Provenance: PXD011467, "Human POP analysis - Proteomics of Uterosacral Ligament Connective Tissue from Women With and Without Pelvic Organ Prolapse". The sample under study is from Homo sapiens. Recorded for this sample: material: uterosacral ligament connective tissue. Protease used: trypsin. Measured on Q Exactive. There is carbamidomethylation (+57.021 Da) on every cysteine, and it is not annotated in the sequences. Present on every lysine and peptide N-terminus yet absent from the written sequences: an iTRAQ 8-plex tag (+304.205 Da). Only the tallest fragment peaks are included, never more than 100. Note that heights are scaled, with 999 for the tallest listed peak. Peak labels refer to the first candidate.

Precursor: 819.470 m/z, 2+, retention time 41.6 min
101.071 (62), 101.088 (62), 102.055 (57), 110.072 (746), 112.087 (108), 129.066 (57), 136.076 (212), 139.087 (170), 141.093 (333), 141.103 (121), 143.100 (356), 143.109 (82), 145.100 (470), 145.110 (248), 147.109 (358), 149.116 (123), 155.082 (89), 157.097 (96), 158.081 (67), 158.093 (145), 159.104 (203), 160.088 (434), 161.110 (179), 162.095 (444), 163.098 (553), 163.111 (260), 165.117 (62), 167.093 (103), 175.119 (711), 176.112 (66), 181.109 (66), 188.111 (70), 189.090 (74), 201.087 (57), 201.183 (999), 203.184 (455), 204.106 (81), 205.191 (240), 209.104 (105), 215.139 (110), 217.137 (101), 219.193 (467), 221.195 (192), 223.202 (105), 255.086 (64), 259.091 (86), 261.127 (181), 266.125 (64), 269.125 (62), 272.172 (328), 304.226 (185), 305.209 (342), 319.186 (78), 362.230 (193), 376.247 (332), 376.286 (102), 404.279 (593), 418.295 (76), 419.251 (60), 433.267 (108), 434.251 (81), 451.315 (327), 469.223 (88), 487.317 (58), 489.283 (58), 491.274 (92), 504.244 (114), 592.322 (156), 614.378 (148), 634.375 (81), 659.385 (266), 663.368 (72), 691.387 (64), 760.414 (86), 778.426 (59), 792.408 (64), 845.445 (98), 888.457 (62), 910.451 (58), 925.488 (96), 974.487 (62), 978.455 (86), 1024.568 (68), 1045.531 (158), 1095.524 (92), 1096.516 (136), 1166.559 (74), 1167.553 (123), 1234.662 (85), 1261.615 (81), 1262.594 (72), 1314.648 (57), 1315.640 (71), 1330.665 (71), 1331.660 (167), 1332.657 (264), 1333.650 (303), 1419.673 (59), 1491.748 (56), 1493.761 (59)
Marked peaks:
  102.06 imm E
  136.08 imm Y
  305.21 intact tag
  376.29 a1
  404.28 b1
  451.32 y1
  487.32 b2-H2O
  614.38 y2
  634.38 b3
  691.39 b4
  760.41 b5-H2O
  778.43 b5
  925.49 b6
  1024.57 b7
  1234.66 y8
First choice: VTEGSFVYK 90%
Modifications: only the fixed ones; Elemental formula: C62[13C]14H120N16[15N]2O21; Theoretical neutral mass: 1636.9286 Da; Share of listed intensity explained: 14%; Bonds covered: 7 of 8; From protein: Rab GDP dissociation inhibitor beta (GDI2, P50395); Position in protein: 104-112; Organism: Homo sapiens; Precursor neutral mass: 1636.925 Da; Order not shown by the fragments: T2-E3